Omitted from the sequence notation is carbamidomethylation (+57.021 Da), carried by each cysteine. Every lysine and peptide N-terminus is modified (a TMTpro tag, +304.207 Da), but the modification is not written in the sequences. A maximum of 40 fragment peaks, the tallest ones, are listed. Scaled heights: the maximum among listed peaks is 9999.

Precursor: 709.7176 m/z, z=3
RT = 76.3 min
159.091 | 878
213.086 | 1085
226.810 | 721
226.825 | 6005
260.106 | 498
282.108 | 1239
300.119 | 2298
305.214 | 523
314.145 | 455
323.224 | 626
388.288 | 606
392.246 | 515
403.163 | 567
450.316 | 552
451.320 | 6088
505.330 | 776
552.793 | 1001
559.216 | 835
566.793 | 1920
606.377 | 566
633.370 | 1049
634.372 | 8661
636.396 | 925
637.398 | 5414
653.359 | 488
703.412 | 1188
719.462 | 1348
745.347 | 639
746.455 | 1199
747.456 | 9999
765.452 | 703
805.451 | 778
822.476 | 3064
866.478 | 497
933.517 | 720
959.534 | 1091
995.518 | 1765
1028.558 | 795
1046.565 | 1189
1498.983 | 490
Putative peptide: SLEIPDSMQGQWK (99%)
Mods: only the fixed ones | Formula: C82[13C]14H153N19[15N]4O28S | Theoretical neutral mass: 2126.1327 Da | Error: -0.8 ppm | Explained intensity: 71% | Cleavages seen: 10 of 12 | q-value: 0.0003 | Neutral mass: 2126.131 Da | Residues the ladder does not order: P5-D6, M8-Q9
Annotated peaks:
y_1+: 451.320
y_2+: 637.398
y_3+: 765.452
y_4+: 822.476
b_1+: 392.246
b_2+: 505.330
b_3+: 634.372
b_4+: 747.456
b_6+: 959.534
b_7+: 1046.565
y_4-NH3+: 805.451
y_5-NH3+: 933.517
b_7-H2O+: 1028.558
a_3+: 606.377
a_4+: 719.462
internal-PD: 213.086
internal-MQ: 260.106
internal-PDS-H2O: 282.108
internal-PDS: 300.119
internal-QGQ: 314.145
internal-PDSMQ: 559.216
imm. W: 159.091
intact tag: 305.214

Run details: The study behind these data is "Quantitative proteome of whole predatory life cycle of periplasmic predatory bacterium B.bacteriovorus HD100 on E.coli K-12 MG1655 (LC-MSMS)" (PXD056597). Organism of origin: Bdellovibrio bacteriovorus HD100. The study measures the proteome of the predatory bacterium Bdellovibrio bacteriovorus HD100 across its whole predatory life cycle on Escherichia coli K-12 MG1655 prey, sampling from 15 min to 7 h after mixing, plus attack-phase predator and prey-only controls. Each biological replicate (five in total) was TMTpro 18-plex labelled with a pooled reference, then fractionated at high pH before LC-MS/MS. The sample: strain: HD100 and K-12 MG1655; material: cell pellet; genotype: wild type; medium: Ca/HEPES buffer. The peptides result from digestion with trypsin. Measured on Orbitrap Fusion Lumos.